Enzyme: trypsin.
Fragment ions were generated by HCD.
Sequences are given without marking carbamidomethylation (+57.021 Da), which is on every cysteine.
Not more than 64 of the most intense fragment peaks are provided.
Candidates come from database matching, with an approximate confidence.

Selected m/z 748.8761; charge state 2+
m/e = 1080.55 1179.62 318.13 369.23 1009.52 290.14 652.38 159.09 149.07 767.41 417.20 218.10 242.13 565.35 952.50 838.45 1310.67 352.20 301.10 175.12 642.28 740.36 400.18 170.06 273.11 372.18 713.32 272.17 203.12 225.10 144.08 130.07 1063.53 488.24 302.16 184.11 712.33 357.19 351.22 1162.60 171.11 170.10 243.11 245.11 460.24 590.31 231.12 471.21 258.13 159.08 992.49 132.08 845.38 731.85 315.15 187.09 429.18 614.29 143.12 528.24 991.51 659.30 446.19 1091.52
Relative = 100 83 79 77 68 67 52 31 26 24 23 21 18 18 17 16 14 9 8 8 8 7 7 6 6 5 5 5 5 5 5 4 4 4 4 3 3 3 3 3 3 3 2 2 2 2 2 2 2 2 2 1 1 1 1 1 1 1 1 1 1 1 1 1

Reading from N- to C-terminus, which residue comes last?
Arginine (R).

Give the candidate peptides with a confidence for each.
1. WMVAGNADSPVPPR (99%)

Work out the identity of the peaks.
143.12 → int. VA-CO
159.09 → imm(W)
171.11 → int. VA
175.12 → y1+
203.12 → int. MV-CO
231.12 → int. MV
243.11 → int. AGN
272.17 → y2+
290.14 → a2+
302.16 → int. MVA
318.13 → b2+
351.22 → y3-H2O+
352.20 → y3-NH3+
369.23 → y3+
417.20 → b3+
460.24 → a4+
488.24 → b4+
565.35 → y5+
590.31 → y12++
642.28 → b6-NH3+
652.38 → y6+
659.30 → b6+
712.33 → b7-H2O+
713.32 → b7-NH3+
740.36 → p-NH3++
767.41 → y7+
838.45 → y8+
845.38 → b8+
952.50 → y9+
991.51 → y10-H2O+
992.49 → y10-NH3+
1009.52 → y10+
1063.53 → y11-NH3+
1080.55 → y11+
1162.60 → y12-NH3+
1179.62 → y12+
1310.67 → y13+

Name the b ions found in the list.
b2, b3, b4, b6 and b8.

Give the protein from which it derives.
T-box transcription factor TBX15 (TBX15, Q96SF7), residues 182 to 195; the same sequence is also encoded elsewhere (other genes: 1).

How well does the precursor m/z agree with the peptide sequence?
The computed m/z is 748.8694; the error is therefore +9.0 ppm.